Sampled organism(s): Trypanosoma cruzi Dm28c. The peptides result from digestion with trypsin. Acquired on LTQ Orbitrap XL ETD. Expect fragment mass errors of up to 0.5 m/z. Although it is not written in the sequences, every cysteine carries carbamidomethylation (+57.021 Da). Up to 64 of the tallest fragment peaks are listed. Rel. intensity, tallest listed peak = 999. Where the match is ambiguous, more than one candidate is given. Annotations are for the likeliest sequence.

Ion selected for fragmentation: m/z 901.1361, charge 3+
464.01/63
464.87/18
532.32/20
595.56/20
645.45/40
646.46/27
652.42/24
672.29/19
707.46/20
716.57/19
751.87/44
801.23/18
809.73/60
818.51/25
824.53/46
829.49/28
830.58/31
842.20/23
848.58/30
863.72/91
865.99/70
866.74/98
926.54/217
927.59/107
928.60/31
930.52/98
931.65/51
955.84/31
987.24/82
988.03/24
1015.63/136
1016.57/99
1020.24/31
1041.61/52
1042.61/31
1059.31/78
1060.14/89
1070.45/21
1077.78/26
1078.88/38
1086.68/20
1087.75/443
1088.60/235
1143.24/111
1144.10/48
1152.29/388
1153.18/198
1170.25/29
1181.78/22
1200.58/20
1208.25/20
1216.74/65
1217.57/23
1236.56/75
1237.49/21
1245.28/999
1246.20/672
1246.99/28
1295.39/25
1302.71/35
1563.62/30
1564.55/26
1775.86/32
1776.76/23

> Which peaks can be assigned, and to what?
532.32 -> y5 | 645.45 -> y6 | 829.49 -> y8 | 926.54 -> y9 | 464.01 -> y9^2+ | 1041.61 -> y10 | 1302.71 -> y12 | 751.87 -> y14^2+ | 809.73 -> y15^2+ | 865.99 -> y16^2+ | 930.52 -> y17^2+ | 987.24 -> y18^2+ | 1015.63 -> y19^2+ | 1059.31 -> y20^2+ | 1087.75 -> y21^2+ | 1152.29 -> y22^2+ | 1216.74 -> y23^2+ | 1245.28 -> y24^2+ | 863.72 -> y25^3+ | 672.29 -> b7 | 1775.86 -> b17 | 707.46 -> y13-H2O^2+ | 1143.24 -> y22-H2O^2+ | 927.59 -> y9 isotope | 1042.61 -> y10 isotope | 1776.76 -> b17 isotope

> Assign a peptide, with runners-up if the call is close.
LVGEEGSGLELDAENFDPAILGTVKK [0.99]

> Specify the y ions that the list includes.
y5, y6, y8, y9, y10, y12, y14, y15, y16, y17, y18, y19, y20, y21, y22, y23, y24 and y25.